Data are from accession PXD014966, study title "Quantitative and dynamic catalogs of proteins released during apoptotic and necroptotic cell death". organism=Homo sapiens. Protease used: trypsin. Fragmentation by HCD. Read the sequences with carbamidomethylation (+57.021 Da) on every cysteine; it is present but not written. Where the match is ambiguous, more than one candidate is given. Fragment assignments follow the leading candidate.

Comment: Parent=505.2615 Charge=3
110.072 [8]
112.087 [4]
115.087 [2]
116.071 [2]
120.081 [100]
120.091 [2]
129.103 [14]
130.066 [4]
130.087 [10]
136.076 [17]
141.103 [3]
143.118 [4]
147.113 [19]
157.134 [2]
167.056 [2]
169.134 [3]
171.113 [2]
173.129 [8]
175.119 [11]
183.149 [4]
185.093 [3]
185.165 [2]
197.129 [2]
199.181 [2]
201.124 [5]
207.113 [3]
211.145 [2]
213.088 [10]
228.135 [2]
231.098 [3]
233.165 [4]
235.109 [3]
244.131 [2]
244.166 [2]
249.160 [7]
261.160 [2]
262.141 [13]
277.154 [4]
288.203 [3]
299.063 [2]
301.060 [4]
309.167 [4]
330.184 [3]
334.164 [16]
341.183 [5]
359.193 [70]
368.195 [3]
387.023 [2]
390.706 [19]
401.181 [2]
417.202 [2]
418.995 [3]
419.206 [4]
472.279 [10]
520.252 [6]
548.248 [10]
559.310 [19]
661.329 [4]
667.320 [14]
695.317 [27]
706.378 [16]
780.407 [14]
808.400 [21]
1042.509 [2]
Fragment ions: 147.113 -> y1, 262.141 -> y2, 359.193 -> y3, 472.279 -> y4, 559.310 -> y5, 706.378 -> y6, 419.206 -> b3, 548.248 -> b4, 695.317 -> b5, 808.400 -> b6, 1042.509 -> b8, 129.103 -> y1-H2O, 130.087 -> y1-NH3, 244.131 -> y2-H2O, 341.183 -> y3-H2O, 235.109 -> a2, 520.252 -> a4, 667.320 -> a5, 780.407 -> a6, 173.129 -> SL-CO internal, 183.149 -> LP-CO internal, 185.093 -> PD-CO internal, 201.124 -> SL internal, 211.145 -> LP internal, 213.088 -> PD internal, 233.165 -> FL-CO internal, 261.160 -> FL internal, 401.181 -> DRE internal, 112.087 -> immonium R-NH3, 120.081 -> immonium F
First choice: FDREFLFSLPDK
Posterior probability: 0.99
Modifications: none; Error: +0.9 ppm; Share of listed intensity explained: 73%; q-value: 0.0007; Protein: ATPase family AAA domain-containing protein 2 (ATAD2, Q6PL18); Residues: 590-601; Species: Homo sapiens; Measured neutral mass: 1512.763 Da; Residues the ladder does not order: F1-R3